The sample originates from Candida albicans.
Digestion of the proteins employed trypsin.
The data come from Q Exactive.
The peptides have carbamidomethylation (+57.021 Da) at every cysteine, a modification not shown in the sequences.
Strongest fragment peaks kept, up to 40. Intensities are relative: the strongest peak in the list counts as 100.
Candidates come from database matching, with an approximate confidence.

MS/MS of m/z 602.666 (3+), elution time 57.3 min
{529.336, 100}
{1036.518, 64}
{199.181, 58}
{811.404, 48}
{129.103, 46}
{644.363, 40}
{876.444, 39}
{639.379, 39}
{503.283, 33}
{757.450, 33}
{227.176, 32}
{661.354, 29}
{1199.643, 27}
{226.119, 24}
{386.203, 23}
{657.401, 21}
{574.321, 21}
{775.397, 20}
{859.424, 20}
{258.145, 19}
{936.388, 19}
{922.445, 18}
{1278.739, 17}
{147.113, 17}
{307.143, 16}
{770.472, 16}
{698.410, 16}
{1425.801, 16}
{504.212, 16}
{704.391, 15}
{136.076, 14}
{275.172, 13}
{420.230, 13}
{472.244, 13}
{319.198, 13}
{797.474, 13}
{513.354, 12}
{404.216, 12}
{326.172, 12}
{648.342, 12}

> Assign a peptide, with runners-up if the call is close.
KLNSLTIPQYDILCK
Conf.: 99%

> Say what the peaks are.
[(129.103, "y1-H2O"), (136.076, "Imm-Y"), (147.113, "y1"), (307.143, "y2"), (420.230, "y3"), (504.212, "int. PQYD"), (639.379, "b6-H2O"), (648.342, "y5"), (657.401, "b6"), (770.472, "b7"), (811.404, "y6"), (922.445, "y7-NH3"), (1036.518, "y8")]

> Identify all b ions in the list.
b6 and b7.

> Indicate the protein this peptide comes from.
3,2-trans-enoyl-CoA isomerase (CAALFM_CR08670CA, Q5A320), residues 23 to 37.

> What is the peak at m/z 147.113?
It is y1 at m/z 147.113: the last residue (K), charge 1+.